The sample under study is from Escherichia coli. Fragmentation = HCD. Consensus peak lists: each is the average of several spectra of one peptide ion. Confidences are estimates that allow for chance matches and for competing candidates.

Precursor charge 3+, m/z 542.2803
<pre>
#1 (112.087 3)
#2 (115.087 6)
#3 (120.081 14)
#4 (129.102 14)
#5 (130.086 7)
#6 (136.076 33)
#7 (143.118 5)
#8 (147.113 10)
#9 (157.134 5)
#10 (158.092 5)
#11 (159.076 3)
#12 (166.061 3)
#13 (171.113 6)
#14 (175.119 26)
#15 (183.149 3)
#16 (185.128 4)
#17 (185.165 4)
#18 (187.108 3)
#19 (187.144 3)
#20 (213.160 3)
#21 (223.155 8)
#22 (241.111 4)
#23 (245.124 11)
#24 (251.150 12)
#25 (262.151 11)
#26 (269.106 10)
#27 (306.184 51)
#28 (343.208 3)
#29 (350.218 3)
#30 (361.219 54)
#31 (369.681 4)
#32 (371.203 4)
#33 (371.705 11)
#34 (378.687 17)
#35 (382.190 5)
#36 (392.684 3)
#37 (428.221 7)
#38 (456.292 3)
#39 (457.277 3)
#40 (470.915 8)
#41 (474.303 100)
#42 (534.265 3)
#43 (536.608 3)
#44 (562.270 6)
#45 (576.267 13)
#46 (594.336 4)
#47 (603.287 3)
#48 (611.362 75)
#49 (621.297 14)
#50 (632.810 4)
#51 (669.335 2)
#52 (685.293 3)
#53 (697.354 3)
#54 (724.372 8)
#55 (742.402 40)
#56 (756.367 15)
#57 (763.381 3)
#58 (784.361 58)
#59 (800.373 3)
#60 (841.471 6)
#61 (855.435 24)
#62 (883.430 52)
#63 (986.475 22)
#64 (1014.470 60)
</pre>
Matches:
1. VDRYSYVMHLVSR - secure, 99%
Molecular formula: C72H113N21O20S
From protein: Anthranilate synthase component 1 (trpE, P00895)
Position in protein: 390-402
Organism: Escherichia coli
Order not shown by the fragments: none
Identified fragments:
<pre>
#1 (112.087 3) immonium R-NH3
#2 (115.087 6) ?
#3 (120.081 14) ?
#4 (129.102 14) ?
#5 (130.086 7) ?
#6 (136.076 33) immonium Y
#7 (143.118 5) ?
#8 (147.113 10) ?
#9 (157.134 5) ?
#10 (158.092 5) y1-NH3
#11 (159.076 3) ?
#12 (166.061 3) ?
#13 (171.113 6) ?
#14 (175.119 26) y1
#15 (183.149 3) ?
#16 (185.128 4) ?
#17 (185.165 4) internal LV-CO
#18 (187.108 3) a2
#19 (187.144 3) ?
#20 (213.160 3) internal LV
#21 (223.155 8) internal HL-CO
#22 (241.111 4) internal MH-CO
#23 (245.124 11) y2-NH3
#24 (251.150 12) internal HL
#25 (262.151 11) y2
#26 (269.106 10) internal MH
#27 (306.184 51) y5^2
#28 (343.208 3) a3
#29 (350.218 3) internal HLV
#30 (361.219 54) y3
#31 (369.681 4) ?
#32 (371.203 4) b3
#33 (371.705 11) y6^2
#34 (378.687 17) ?
#35 (382.190 5) internal MHL
#36 (392.684 3) b6^2
#37 (428.221 7) ?
#38 (456.292 3) y4-H2O
#39 (457.277 3) y4-NH3
#40 (470.915 8) y11^3
#41 (474.303 100) y4
#42 (534.265 3) b4
#43 (536.608 3) precursor-NH3^3
#44 (562.270 6) ?
#45 (576.267 13) b9^2
#46 (594.336 4) y5-NH3
#47 (603.287 3) b5-H2O
#48 (611.362 75) y5
#49 (621.297 14) b5
#50 (632.810 4) b10^2
#51 (669.335 2) ?
#52 (685.293 3) ?
#53 (697.354 3) y11-NH3^2
#54 (724.372 8) ?
#55 (742.402 40) y6
#56 (756.367 15) a6
#57 (763.381 3) y12^2
#58 (784.361 58) b6
#59 (800.373 3) ?
#60 (841.471 6) y7
#61 (855.435 24) a7
#62 (883.430 52) b7
#63 (986.475 22) a8
#64 (1014.470 60) b8
</pre>